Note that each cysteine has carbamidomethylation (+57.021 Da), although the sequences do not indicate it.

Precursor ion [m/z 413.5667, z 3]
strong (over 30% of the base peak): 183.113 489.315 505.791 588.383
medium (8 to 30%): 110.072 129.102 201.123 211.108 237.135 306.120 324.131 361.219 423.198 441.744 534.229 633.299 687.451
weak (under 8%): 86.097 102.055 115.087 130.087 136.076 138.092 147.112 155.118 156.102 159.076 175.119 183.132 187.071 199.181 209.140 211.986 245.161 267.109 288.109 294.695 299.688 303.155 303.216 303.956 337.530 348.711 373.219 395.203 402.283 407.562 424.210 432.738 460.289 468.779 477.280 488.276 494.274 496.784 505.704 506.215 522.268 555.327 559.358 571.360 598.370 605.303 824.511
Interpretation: EVGEHVVSVRK
Probability: 99%
PTMs: none; Molecular formula: C53H91N17O17; Precursor mass error: +0.3 ppm; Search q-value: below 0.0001; Organism: Mus musculus
Identified fragments:
| m/z | ion |
|---|---|
| 102.055 | a1+ |
| 110.072 | immonium H |
| 129.102 | y1-H2O+ |
| 130.087 | y1-NH3+ |
| 147.112 | y1+ |
| 159.076 | internal GE-CO |
| 187.071 | internal GE |
| 201.123 | a2+ |
| 209.140 | internal HV-CO |
| 211.108 | b2-H2O+ |
| 237.135 | internal HV |
| 245.161 | y4++ |
| 267.109 | internal EH |
| 294.695 | y5++ |
| 303.216 | y2+ |
| 306.120 | internal GEH-H2O |
| 324.131 | internal GEH |
| 337.530 | y9+++ |
| 402.283 | y3+ |
| 407.562 | prec-H2O+++ |
| 423.198 | internal VGEH |
| 477.280 | y8++ |
| 489.315 | y4+ |
| 496.784 | y9-H2O++ |
| 505.791 | y9++ |
| 534.229 | b5-H2O+ |
| 555.327 | y10++ |
| 571.360 | y5-NH3+ |
| 588.383 | y5+ |
| 633.299 | b6-H2O+ |
| 687.451 | y6+ |
| 824.511 | y7+ |

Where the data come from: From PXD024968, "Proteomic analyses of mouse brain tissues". Biological source: Mus musculus. Peptides were produced with trypsin as the protease. Tandem mass spectra were obtained on Q Exactive HF by means of HCD fragmentation.